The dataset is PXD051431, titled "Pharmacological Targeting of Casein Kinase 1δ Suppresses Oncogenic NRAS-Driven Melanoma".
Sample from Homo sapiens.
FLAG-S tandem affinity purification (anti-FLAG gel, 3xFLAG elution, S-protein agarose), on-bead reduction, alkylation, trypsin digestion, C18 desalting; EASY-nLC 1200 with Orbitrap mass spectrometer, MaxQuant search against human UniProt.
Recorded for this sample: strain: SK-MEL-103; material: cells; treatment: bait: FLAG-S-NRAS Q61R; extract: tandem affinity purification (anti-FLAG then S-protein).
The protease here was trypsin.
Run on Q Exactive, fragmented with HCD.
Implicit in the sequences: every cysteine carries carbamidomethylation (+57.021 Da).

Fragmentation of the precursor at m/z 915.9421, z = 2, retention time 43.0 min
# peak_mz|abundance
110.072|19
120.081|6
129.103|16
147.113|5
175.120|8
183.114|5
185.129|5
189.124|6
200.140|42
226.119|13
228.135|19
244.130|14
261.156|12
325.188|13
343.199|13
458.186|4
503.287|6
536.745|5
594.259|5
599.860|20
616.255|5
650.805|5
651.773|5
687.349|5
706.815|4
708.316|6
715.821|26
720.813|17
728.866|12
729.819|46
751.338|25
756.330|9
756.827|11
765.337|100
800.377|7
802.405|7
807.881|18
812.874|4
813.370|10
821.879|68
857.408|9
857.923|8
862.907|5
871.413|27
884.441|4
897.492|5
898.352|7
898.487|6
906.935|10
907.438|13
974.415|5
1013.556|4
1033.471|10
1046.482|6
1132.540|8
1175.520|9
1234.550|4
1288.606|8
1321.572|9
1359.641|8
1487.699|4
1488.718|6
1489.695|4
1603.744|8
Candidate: NIDDGTSDRPYSHALVA, probability 0.99
Modifications: none; Bonds covered: 11 of 16; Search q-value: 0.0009; From protein: Large ribosomal subunit protein eL27 (RPL27, P61353); Residues: 28-44; Observed mass: 1829.870 Da
Fragment matches: {"b14++": 765.337, "b15++": 821.879, "b13++": 729.819, "a2+": 200.140, "b16++": 871.413, "Imm-H": 110.072, "b2+": 228.135, "b13-H2O++": 720.813, "prec-H2O++ isotope": 907.438, "b14-NH3++": 756.827, "b15-NH3++": 813.370, "prec-H2O++": 906.935, "b12+": 1321.572, "b14-H2O++": 756.330, "y15+": 1603.744, "y2+": 189.124, "y14+": 1488.718, "b6+": 616.255, "y13++": 687.349, "internal AL": 185.129, "b16-NH3++": 862.907, "b9+": 974.415, "b15-H2O++": 812.874, "b4+": 458.186, "y9+": 1013.556}